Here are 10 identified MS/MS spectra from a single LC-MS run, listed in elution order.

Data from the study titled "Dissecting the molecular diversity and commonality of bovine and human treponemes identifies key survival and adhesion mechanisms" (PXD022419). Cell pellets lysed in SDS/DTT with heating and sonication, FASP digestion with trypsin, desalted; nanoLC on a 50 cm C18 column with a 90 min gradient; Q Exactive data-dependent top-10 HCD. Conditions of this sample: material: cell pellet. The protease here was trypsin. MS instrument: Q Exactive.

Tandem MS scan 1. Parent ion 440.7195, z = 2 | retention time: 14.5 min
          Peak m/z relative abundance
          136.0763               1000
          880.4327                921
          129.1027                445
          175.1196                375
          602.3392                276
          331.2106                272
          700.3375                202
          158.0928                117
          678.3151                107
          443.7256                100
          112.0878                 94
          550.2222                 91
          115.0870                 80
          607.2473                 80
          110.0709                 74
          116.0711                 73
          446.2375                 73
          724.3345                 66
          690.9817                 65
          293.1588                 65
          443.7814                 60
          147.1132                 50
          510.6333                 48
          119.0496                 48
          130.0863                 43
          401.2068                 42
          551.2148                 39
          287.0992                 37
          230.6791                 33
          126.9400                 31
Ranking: {"YDRDGVR": "very strong, 99%"}
Matched peaks:
mz,ion
112.0878,imm. R-NH3
136.0763,imm. Y
158.0928,y(1)-NH3
175.1196,y(1)
293.1588,y(5)-NH3 2+
331.2106,y(3)
446.2375,y(4)
550.2222,b(4)
602.3392,y(5)
607.2473,b(5)
700.3375,y(6)-NH3
880.4327,precursor

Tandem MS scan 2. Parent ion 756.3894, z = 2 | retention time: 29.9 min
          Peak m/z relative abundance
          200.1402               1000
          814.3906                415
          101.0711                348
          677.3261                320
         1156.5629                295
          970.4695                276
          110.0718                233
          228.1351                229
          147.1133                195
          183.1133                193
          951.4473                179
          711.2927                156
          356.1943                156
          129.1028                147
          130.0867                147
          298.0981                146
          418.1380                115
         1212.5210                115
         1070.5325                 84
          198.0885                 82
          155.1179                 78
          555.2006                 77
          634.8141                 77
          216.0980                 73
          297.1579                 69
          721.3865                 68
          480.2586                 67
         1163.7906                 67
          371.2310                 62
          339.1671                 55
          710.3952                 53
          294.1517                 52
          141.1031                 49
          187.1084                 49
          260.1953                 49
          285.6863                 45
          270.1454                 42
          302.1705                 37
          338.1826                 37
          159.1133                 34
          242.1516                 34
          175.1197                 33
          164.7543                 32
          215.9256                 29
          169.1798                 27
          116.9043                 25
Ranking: {"NLQSVGVHC[Carbamidomethyl]EQIK": "very strong, 99%"}
Matched peaks:
mz,ion
101.0711,imm. Q
110.0718,imm. H
129.1028,y(1)-H2O
130.0867,y(1)-NH3
147.1133,y(1)
159.1133,int. SV-CO
187.1084,int. SV
198.0885,int. QS-H2O
200.1402,a(2)
216.0980,int. QS
228.1351,b(2)
242.1516,int. LQ
260.1953,y(2)
298.0981,int. HC[Carbamidomethyl]
338.1826,b(3)-H2O
339.1671,b(3)-NH3
356.1943,b(3)
371.2310,y(3)-NH3
418.1380,int. C[Carbamidomethyl]EQ
555.2006,int. HC[Carbamidomethyl]EQ
677.3261,y(5)
814.3906,y(6)
970.4695,y(8)
1156.5629,y(10)

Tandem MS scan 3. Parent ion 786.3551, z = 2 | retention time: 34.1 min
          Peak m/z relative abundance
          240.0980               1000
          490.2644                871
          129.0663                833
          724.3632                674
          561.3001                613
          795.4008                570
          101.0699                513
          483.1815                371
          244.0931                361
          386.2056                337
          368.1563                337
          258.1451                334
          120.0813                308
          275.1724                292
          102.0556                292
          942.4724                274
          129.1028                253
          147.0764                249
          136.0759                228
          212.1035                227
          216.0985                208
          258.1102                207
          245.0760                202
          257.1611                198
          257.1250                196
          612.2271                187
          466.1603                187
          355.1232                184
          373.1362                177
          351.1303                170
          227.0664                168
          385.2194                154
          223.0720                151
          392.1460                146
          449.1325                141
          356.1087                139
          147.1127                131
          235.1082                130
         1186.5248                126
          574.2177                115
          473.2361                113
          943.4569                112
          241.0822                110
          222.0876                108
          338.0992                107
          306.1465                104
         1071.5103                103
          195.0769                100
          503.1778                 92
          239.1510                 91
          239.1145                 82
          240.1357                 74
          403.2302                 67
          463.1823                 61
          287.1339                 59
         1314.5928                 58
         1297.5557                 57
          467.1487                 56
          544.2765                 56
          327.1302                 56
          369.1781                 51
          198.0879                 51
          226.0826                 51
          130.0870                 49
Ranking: {"EQQDEFAYASQQK": "very strong, 99%"}
Matched peaks:
mz,ion
101.0699,imm. Q
102.0556,a(1)
120.0813,imm. F
129.1028,y(1)-H2O
130.0870,y(1)-NH3
136.0759,imm. Y
147.1127,y(1)
198.0879,int. SQ-H2O
216.0985,int. SQ
227.0664,int. DE-H2O
235.1082,int. AY
240.0980,b(2)-H2O
241.0822,b(2)-NH3
244.0931,int. QD
245.0760,int. DE
257.1250,int. QQ
257.1611,y(2)-H2O
258.1102,b(2)
258.1451,y(2)-NH3
275.1724,y(2)
287.1339,int. ASQ
306.1465,int. AYA
355.1232,int. QDE-H2O
368.1563,b(3)-H2O
373.1362,int. QDE
385.2194,y(3)-H2O
386.2056,y(3)-NH3
392.1460,int. DEF
403.2302,y(3)
463.1823,int. DEFA
473.2361,y(4)-NH3
483.1815,b(4)-H2O
490.2644,y(4)
544.2765,y(5)-NH3
561.3001,y(5)
612.2271,b(5)-H2O
724.3632,y(6)
795.4008,y(7)
942.4724,y(8)
1071.5103,y(9)
1186.5248,y(10)
1314.5928,y(11)

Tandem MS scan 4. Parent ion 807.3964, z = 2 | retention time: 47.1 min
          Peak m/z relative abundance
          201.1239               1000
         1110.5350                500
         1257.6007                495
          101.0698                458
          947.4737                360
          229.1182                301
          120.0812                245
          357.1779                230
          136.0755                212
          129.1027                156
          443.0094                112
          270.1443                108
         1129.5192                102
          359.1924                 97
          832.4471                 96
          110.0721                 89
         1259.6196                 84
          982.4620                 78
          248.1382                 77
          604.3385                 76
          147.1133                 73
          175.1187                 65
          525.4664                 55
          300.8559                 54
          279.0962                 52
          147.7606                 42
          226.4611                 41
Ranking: {"DIQFYDEVETARK": "very strong, 99%"}
Matched peaks:
mz,ion
101.0698,imm. Q
120.0812,imm. F
129.1027,y(1)-H2O
136.0755,imm. Y
147.1133,y(1)
201.1239,a(2)
229.1182,b(2)
279.0962,int. YD
357.1779,b(3)
604.3385,y(5)
832.4471,y(7)
947.4737,y(8)
1110.5350,y(9)
1257.6007,y(10)

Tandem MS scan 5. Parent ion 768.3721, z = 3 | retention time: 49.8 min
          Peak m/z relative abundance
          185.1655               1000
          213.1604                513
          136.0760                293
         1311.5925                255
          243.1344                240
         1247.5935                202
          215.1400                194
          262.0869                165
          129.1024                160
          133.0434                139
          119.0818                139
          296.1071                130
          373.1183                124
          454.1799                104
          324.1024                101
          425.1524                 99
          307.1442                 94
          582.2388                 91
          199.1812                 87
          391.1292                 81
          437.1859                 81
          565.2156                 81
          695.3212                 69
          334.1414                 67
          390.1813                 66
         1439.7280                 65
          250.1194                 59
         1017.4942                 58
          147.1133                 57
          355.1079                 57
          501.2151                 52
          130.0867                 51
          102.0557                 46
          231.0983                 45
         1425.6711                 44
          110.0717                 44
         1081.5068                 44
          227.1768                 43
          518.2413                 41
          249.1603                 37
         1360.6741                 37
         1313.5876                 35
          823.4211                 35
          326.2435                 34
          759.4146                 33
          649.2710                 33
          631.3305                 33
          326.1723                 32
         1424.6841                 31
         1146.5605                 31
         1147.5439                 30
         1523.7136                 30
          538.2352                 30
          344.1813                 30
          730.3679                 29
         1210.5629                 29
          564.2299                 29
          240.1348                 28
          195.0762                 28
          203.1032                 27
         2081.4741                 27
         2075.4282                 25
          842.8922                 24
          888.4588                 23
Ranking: {"VIIETC[Carbamidomethyl]YLTEEEKIQM[Oxidation]C[Carbamidomethyl]K": "very strong, 99%"}
Matched peaks:
mz,ion
102.0557,imm. E
129.1024,y(1)-H2O
130.0867,y(1)-NH3
133.0434,imm. C(cam)
136.0760,imm. Y
147.1133,y(1)
185.1655,a(2)
199.1812,int. II-CO
203.1032,int. ET-CO
213.1604,b(2)
215.1400,int. LT
227.1768,int. II
231.0983,int. ET
243.1344,int. IE
262.0869,int. TC[Carbamidomethyl]
296.1071,int. C[Carbamidomethyl]Y-CO
307.1442,y(2)
324.1024,int. C[Carbamidomethyl]Y
326.1723,int. IET-H2O
326.2435,b(3)
344.1813,int. IET
373.1183,int. ETC[Carbamidomethyl]-H2O
390.1813,y(3)-CH4SO
391.1292,int. ETC[Carbamidomethyl]
425.1524,int. TC[Carbamidomethyl]Y
437.1859,int. C[Carbamidomethyl]YL
454.1799,y(3)
518.2413,y(4)-CH4SO
538.2352,int. TC[Carbamidomethyl]YL
564.2299,y(4)-H2O
565.2156,y(4)-NH3
582.2388,y(4)
695.3212,y(5)
823.4211,y(6)
888.4588,y(7)-CH4SO
1081.5068,y(8)
1210.5629,y(9)
1247.5935,y(10)-CH4SO
1311.5925,y(10)
1360.6741,y(11)-CH4SO
1424.6841,y(11)

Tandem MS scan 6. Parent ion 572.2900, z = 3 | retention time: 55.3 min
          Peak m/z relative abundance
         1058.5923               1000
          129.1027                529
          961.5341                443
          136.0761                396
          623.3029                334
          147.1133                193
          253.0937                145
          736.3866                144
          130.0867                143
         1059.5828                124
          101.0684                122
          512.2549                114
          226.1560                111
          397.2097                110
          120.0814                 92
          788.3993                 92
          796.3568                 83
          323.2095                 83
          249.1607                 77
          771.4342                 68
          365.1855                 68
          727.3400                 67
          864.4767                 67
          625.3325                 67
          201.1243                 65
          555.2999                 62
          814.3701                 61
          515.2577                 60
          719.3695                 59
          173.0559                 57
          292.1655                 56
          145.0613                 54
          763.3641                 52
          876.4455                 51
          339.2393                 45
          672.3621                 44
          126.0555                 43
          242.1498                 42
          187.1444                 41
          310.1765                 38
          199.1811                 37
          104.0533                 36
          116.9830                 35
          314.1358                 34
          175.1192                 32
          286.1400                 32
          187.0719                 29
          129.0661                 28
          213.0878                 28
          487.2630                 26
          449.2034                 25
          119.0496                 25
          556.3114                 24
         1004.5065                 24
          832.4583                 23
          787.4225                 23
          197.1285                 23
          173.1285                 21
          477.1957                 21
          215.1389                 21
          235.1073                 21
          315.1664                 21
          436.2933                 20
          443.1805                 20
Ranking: {"ERAGTPDSLYIFSMK": "very strong, 99%"}
Matched peaks:
mz,ion
104.0533,imm. M
120.0814,imm. F
129.1027,y(1)-H2O
130.0867,y(1)-NH3
136.0761,imm. Y
147.1133,y(1)
314.1358,int. TPD
365.1855,y(3)
487.2630,a(5)
512.2549,y(4)
515.2577,b(5)
625.3325,y(5)
727.3400,b(7)
788.3993,y(6)
796.3568,b(8)-H2O
814.3701,b(8)
Probably co-isolated: GDIYKGELQLIPPKLPESYK, charge 4, m/z 572.82; its peaks: b(2) 173.0559, b(3) 286.1400, y(2) 310.1765, y(3) 397.2097, b(4) 449.2034, y(5) 623.3029, y(6) 736.3866, b(7) 763.3641, b(8) 876.4455, y(8) 961.5341, b(9) 1004.5065, y(9) 1058.5923

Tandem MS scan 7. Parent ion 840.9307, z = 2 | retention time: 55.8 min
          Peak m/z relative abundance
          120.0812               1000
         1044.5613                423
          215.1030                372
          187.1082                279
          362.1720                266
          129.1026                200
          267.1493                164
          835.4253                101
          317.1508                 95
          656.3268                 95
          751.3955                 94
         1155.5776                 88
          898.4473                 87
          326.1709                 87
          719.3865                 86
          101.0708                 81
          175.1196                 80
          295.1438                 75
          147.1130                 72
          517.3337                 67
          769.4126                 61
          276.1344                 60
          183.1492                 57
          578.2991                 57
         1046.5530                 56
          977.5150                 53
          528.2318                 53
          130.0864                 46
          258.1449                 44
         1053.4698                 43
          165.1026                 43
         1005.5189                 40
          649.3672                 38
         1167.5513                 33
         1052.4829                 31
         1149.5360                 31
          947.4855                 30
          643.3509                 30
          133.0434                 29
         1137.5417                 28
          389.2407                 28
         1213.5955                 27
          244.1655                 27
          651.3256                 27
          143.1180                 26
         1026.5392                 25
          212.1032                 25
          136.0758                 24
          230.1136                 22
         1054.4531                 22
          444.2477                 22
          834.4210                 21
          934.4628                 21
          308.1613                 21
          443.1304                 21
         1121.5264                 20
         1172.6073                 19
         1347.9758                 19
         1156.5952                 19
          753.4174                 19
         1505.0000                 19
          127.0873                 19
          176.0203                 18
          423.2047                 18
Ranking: {"DVFFQPLDSDKLEK": "very strong, 99%"}
Matched peaks:
mz,ion
101.0708,imm. Q
120.0812,imm. F
129.1026,y(1)-H2O
130.0864,y(1)-NH3
147.1130,y(1)
187.1082,a(2)
215.1030,b(2)
258.1449,y(2)-H2O
267.1493,int. FF-CO
276.1344,int. FQ
295.1438,int. FF
326.1709,int. PLD
362.1720,b(3)
389.2407,y(3)
423.2047,int. FFQ
444.2477,int. SDKL
517.3337,y(4)
528.2318,int. PLDSD
578.2991,y(10)-NH3 2+
656.3268,int. PLDSDK
719.3865,y(6)
834.4210,y(7)
1026.5392,y(9)-H2O
1044.5613,y(9)
1155.5776,y(10)-NH3
1172.6073,y(10)

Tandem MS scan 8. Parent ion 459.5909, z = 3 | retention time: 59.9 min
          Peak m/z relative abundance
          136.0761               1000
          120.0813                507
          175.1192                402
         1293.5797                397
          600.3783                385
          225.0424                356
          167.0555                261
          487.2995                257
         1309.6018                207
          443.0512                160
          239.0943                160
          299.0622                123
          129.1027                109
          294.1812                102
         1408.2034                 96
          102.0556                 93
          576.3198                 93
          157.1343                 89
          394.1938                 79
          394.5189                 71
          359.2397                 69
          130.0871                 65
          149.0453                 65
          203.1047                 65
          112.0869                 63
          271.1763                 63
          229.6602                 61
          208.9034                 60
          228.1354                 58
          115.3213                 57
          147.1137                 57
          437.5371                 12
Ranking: {"QAAETYILQALR": "strong, 90%"}
Matched peaks:
mz,ion
102.0556,imm. E
112.0869,imm. R-NH3
136.0761,imm. Y
175.1192,y(1)
271.1763,y(2)-NH3
359.2397,y(3)
487.2995,y(4)
600.3783,y(5)

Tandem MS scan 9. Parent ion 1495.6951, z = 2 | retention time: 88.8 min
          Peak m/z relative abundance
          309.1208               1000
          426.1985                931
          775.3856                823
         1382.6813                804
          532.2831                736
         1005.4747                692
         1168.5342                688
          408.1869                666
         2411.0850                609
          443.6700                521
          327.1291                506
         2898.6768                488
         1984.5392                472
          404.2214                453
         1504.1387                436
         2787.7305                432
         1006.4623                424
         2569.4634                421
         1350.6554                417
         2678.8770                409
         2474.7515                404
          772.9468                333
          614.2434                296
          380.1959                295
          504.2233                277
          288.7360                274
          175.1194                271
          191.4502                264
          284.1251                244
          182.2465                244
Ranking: {"ANGTVYQGNPADYAWTLYTEGWGAGATR": "strong, 90%"}
Matched peaks:
mz,ion
175.1194,y(1)
284.1251,int. PAD
327.1291,b(4)-NH3
404.2214,y(4)
426.1985,b(5)-NH3
532.2831,y(6)
775.3856,y(8)
1005.4747,y(10)
1168.5342,y(11)
1382.6813,y(13)

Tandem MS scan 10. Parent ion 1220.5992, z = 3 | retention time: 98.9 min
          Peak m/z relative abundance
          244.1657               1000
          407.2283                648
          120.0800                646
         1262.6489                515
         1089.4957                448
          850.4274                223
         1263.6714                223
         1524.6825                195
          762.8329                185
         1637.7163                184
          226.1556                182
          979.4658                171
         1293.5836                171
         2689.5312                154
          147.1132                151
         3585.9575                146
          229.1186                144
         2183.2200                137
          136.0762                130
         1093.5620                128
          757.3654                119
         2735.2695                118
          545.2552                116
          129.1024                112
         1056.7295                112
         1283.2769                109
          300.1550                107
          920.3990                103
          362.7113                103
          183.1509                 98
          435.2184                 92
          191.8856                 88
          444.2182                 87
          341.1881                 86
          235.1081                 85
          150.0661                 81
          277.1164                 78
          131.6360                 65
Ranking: {"FMRPIEAEDFGC[Carbamidomethyl]AIVEFASGAVGIIEGTADVYPK": "strong, 90%"}
Matched peaks:
mz,ion
120.0800,imm. F
129.1024,y(1)-H2O
136.0762,imm. Y
147.1132,y(1)
226.1556,y(2)-H2O
229.1186,int. VE
244.1657,y(2)
277.1164,int. EF
300.1550,int. IEG
407.2283,y(3)
435.2184,b(3)
545.2552,b(9) 2+
757.3654,b(6)-NH3
762.8329,b(13) 2+
850.4274,y(8)
979.4658,y(9)
1089.4957,b(9)
1262.6489,y(12)
1293.5836,b(11)
1524.6825,b(13)
1637.7163,b(14)